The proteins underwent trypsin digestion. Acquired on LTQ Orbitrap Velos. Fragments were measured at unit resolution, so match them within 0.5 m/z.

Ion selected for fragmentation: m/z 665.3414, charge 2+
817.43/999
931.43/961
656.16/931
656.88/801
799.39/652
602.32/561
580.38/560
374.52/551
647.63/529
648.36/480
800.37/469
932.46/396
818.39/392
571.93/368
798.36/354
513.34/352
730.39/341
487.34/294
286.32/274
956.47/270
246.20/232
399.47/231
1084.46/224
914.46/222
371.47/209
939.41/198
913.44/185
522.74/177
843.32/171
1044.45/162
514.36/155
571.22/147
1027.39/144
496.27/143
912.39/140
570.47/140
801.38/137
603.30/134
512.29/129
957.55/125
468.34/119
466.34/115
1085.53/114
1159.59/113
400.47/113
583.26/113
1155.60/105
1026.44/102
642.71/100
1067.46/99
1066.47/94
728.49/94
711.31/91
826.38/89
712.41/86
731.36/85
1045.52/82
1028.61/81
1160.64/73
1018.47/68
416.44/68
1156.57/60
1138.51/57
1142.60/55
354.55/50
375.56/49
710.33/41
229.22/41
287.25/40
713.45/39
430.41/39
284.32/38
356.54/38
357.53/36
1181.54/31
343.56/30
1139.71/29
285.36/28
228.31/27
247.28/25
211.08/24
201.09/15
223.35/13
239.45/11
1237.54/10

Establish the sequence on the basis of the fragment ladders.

The 2+ precursor ion, m/z 665.3414, has neutral mass 1328.668 Da.

The y ions, taken from the C-terminus, build up from water plus a proton (19.018):
y2 246.20: +227.18 = a gap that may be A + R, or K/Q + V, or L/I + N (this step gives no order)
y4 487.34: +241.14 = a gap that may be K/Q + L/I (this step gives no order)
y5 602.32: +114.98 = D
y6 730.39: +128.07 = K/Q
y7 817.43: +87.04 = S
y8 931.43: +114.00 = N
y9 1044.45: +113.02 = L/I
y10 1159.59: +115.14 = D
From the final y ion to the whole peptide (MH+): 170.09 = a gap that may be A + V, or G + L/I (this step gives no order)

Reading from the N-terminal end, the b series starts at a proton (1.007):
b ion 286.32: +285.31 = a gap that may be E + R, or V + W (this step gives no order)
b ion 513.34: +227.02 = a gap that may be A + R, or K/Q + V, or L/I + N (this step gives no order)
b ion 728.49: +215.15 = a gap that may be K/Q + S, or N + T (this step gives no order)
b ion 843.32: +114.83 = D
b ion 956.47: +113.15 = L/I
b ion 1084.46: +127.99 = K/Q
b ion 1155.60: +71.14 = A
Whole peptide (MH+, less water) minus the last b ion: 156.06 = R

Together the steps give [170.09]DLNS(K/Q)DL(K/Q)AR, with each open stretch written as its mass. Mass does not tell L from I, so L stands for either.

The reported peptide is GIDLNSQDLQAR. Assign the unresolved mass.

GI accounts for the 170.09 gap (calc. 170.106).
The whole peptide comes to 1328.668 Da, against 1328.668 measured.

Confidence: near certain, 99%
Fragment matches: 228.31 y2-H2O, 229.22 y2-NH3, 246.20 y2, 286.32 b3, 466.34 y8^2, 487.34 y4, 496.27 b5-NH3, 513.34 b5, 514.36 b5 isotope, 522.74 y9^2, 580.38 y10^2, 583.26 b6-NH3, 602.32 y5, 603.30 y5 isotope, 656.16 prec-H2O^2, 710.33 b7-H2O, 711.31 b7-NH3, 728.49 b7, 730.39 y6, 731.36 y6 isotope, 817.43 y7, 818.39 y7 isotope, 826.38 b8-NH3, 843.32 b8, 913.44 y8-H2O, 914.46 y8-NH3, 931.43 y8, 932.46 y8 isotope, 939.41 b9-NH3, 956.47 b9, 957.55 b9 isotope, 1044.45 y9, 1045.52 y9 isotope, 1066.47 b10-H2O, 1067.46 b10-NH3, 1084.46 b10, 1085.53 b10 isotope, 1138.51 b11-NH3, 1139.71 b11-NH3 isotope, 1142.60 y10-NH3, 1155.60 b11, 1156.57 b11 isotope, 1159.59 y10, 1160.64 y10 isotope